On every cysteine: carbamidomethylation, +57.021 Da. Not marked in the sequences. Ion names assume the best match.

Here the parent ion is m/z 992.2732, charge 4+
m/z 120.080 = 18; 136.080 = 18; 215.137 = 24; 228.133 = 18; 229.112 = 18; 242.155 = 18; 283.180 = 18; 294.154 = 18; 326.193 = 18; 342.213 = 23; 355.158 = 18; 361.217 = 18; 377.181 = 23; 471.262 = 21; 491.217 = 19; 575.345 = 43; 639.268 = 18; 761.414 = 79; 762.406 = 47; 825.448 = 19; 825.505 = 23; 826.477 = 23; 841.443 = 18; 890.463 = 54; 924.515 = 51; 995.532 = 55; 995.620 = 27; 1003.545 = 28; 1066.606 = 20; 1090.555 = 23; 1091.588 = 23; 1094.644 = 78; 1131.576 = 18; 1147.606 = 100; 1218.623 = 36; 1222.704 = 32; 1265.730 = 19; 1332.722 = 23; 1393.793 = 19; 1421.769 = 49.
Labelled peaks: 361.22 is y3 +SVR | 575.35 is y5 +LT | 761.41 is y7 +GE | 890.46 is y8 +E | 1003.55 is y9 +L | 1090.56 is y10 +S | 1147.61 is y11 +G | 1218.62 is y12 +A | 825.45 is b7 | 924.52 is b8 +V | 1094.64 is b10 +AV | 1222.70 is b11 +Q | 1421.77 is b13 +AQ | 215.14 is int(LT) | 228.13 is int(NL) | 377.18 is int(TQF) | 120.08 is immonium F
Proposed sequence: ANLEQRLVAVQAQYQTQFFSLAQLAGSLEGELTSVR
Match confidence: 0.90
Elemental formula: C175H281N49O56
Theoretical neutral mass: 3965.0647 Da
Intensity explained: 57%
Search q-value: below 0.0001
Stretches of unproven order: A1-L7, A9-V10, A12-Q13, Y14-L24, G30-E31, L32-T33, S34-R36

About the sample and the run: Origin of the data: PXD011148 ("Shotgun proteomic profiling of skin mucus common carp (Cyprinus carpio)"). The sample was taken from Cyprinus carpio. Conditions of this sample: material: skin mucus; treatment: Ichthyophthirius multifiliis exposure by cohabitation; time: 1 day post-exposure; group: exposed 1 day. The protease here was trypsin. Spectra from TripleTOF 5600.